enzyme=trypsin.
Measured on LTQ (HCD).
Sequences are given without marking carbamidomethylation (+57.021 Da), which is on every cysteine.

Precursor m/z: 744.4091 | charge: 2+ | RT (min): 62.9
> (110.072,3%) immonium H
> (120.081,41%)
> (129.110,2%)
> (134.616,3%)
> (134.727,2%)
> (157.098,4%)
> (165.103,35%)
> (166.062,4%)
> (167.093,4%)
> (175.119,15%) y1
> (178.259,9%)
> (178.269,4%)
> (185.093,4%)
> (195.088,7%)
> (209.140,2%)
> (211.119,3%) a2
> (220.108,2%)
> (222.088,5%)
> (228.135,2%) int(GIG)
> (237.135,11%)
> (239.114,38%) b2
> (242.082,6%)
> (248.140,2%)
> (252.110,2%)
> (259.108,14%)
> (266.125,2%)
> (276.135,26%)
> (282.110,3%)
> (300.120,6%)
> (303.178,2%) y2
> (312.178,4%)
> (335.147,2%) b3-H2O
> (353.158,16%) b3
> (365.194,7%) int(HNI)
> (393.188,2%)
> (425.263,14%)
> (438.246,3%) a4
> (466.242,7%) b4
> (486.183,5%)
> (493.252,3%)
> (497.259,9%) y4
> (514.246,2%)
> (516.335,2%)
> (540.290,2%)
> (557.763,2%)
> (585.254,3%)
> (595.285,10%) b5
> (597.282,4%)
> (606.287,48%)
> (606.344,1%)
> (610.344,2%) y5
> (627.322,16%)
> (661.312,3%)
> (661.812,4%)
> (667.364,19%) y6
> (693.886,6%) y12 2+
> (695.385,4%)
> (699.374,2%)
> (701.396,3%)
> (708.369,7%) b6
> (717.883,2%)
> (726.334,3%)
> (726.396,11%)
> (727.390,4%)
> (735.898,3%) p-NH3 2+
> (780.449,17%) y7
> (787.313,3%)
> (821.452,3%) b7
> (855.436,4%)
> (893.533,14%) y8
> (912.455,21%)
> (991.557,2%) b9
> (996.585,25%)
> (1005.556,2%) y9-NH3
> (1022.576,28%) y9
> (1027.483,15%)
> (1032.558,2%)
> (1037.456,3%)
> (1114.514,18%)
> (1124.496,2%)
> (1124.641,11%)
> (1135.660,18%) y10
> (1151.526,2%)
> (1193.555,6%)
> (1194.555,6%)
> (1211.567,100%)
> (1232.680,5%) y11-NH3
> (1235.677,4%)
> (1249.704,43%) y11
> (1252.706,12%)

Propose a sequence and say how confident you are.
THNIEIIGIGHQR [0.99]
Probable co-eluting peptide: FQPSDGEVSDLHR (2+, m/z 743.85): b2 276.135, y2 312.178, y3 425.263, y4 540.290, y5 627.322, y6 726.396, y7 855.436, y8 912.455, y9 1027.483, y10 1114.514, y11 1211.567